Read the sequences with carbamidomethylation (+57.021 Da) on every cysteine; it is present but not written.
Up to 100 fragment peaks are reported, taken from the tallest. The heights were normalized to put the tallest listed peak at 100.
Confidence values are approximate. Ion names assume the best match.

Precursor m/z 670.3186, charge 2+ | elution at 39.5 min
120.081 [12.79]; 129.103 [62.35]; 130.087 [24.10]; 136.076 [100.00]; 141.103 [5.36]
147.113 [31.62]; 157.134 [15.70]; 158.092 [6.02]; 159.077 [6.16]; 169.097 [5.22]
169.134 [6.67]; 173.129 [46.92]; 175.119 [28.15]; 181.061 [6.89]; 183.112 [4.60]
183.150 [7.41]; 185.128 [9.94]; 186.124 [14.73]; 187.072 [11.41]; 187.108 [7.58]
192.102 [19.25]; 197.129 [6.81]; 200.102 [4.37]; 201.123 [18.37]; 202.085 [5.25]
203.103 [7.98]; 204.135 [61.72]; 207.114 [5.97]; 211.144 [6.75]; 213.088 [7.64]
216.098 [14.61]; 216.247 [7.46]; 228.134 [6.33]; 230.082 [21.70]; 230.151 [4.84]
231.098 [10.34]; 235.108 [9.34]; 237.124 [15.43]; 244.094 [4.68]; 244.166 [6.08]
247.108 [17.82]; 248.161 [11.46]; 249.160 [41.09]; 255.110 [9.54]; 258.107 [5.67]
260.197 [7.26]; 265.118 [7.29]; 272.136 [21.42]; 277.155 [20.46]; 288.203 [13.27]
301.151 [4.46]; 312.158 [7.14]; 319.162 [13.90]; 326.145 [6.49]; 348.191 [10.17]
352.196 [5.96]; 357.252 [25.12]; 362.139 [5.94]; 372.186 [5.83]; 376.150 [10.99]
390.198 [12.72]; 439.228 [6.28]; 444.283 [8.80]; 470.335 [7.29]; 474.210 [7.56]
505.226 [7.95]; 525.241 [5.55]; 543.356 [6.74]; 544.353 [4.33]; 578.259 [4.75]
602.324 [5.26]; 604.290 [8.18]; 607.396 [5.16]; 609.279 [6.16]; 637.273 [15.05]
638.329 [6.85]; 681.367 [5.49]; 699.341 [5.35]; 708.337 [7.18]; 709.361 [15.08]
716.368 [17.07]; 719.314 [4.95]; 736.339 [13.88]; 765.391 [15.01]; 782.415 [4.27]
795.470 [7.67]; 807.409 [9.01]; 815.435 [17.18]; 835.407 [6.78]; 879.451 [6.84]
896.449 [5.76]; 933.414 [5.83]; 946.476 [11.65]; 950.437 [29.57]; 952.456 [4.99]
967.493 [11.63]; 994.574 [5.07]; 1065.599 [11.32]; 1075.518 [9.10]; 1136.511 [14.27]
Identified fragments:
immonium Y: 136.076
y1-NH3+: 158.092
y1+: 175.119
a2+: 237.124
b2-H2O+: 247.108
b2+: 265.118
y2+: 288.203
internal-TEM: 362.139
b3-H2O+: 376.150
y5+: 602.324
y6-NH3+: 699.341
y6+: 716.368
y7+: 815.435
y8+: 946.476
y9+: 1075.518
Ranking:
  YTEMVNNAEIR (prob. 99%)
Molecular formula: C56H90N16O20S | Theoretical neutral mass: 1338.6238 Da | Precursor error: -0.9 ppm | Source protein: Ribonucleoside-diphosphate reductase (nrdE, B4EUZ5) | Taxon: Proteus mirabilis | Observed mass: 1338.623 Da

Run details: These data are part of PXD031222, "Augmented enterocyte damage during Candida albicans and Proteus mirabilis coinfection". Species listed for the study: Candida albicans and Proteus mirabilis HI4320. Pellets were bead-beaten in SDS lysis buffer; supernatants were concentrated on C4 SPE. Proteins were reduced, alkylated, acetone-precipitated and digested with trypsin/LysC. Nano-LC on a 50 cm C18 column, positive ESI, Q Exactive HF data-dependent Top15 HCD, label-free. The peptides result from digestion with trypsin. Source instrument: Q Exactive HF.